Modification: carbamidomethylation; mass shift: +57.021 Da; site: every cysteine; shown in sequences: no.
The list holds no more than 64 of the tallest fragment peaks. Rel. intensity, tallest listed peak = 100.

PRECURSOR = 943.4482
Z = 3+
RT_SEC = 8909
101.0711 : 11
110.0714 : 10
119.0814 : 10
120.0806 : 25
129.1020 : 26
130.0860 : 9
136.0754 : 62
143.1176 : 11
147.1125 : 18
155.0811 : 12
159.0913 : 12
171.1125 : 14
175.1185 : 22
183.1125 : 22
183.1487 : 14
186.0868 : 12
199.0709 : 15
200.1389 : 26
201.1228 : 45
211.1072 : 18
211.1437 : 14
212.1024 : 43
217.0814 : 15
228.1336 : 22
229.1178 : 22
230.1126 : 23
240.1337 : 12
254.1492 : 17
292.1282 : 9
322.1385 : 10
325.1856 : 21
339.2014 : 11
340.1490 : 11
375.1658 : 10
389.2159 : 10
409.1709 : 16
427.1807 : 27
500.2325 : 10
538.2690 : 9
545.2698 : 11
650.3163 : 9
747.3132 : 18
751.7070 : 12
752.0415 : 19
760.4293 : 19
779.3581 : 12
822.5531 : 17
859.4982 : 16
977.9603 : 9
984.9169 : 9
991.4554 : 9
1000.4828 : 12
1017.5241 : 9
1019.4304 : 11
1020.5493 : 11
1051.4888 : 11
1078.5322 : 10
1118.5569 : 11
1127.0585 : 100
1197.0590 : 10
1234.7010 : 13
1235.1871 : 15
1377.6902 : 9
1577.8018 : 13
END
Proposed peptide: unknown
Measured neutral mass: 2827.323 Da

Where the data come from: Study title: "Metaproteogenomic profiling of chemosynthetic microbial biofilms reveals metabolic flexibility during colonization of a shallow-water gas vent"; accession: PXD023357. Experimental condition: organism: microbial mat metagenome (Epsilon- and Gammaproteobacteria); material: filamentous microbial biofilm; setting: shallow-water marine gas vent, about 3 m depth; extract: total protein, Laemmli buffer and urea, in-gel trypsin digest; method: label-free nanoLC-MS/MS, C18, Q Exactive HF, data-dependent acquisition. Proteins were proteolysed with trypsin.